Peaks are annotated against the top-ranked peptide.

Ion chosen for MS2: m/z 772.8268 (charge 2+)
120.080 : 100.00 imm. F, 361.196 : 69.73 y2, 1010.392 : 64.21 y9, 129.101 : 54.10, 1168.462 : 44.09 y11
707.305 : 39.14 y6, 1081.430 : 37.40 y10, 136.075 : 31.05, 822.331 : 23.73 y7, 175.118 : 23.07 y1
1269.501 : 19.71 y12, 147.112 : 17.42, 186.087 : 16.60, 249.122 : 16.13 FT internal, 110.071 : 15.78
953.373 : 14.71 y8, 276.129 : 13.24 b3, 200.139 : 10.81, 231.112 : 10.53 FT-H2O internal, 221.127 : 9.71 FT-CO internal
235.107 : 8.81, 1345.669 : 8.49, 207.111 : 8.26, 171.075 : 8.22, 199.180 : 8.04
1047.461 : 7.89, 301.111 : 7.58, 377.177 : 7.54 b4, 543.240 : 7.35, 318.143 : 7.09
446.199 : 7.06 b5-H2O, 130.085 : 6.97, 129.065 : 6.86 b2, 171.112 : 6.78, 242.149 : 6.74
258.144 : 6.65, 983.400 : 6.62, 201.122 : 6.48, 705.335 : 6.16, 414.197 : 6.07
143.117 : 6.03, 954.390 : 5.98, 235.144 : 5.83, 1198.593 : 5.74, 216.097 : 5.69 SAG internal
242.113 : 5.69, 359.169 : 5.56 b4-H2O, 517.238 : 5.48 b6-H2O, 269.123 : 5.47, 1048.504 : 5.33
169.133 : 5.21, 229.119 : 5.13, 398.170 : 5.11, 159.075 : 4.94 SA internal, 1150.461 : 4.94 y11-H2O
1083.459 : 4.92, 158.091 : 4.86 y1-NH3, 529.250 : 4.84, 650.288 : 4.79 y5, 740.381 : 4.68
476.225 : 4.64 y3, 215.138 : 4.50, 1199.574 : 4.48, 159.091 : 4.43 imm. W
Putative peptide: GAFTSAGMDGSSDWR
Conf.: 99%
Alternative assignments: nothing close
PTMs: none
Monoisotopic mass: 1543.6362 Da
Matched intensity: 61%
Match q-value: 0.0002
Observed mass: 1543.639 Da
Order not fixed by the main ion series: G1-A2

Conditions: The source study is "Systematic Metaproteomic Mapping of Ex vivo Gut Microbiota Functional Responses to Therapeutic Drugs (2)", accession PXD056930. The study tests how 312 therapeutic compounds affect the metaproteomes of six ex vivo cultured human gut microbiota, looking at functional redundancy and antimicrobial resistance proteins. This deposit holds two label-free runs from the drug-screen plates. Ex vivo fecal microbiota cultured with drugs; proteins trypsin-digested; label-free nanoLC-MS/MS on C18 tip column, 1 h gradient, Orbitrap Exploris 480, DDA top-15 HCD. Conditions of this sample: organism: human gut metagenome; material: feces (ex vivo cultured gut microbiota). Proteins were subjected to digestion with trypsin. The mass spectrometer used was Orbitrap Exploris 480, with HCD as the fragmentation method.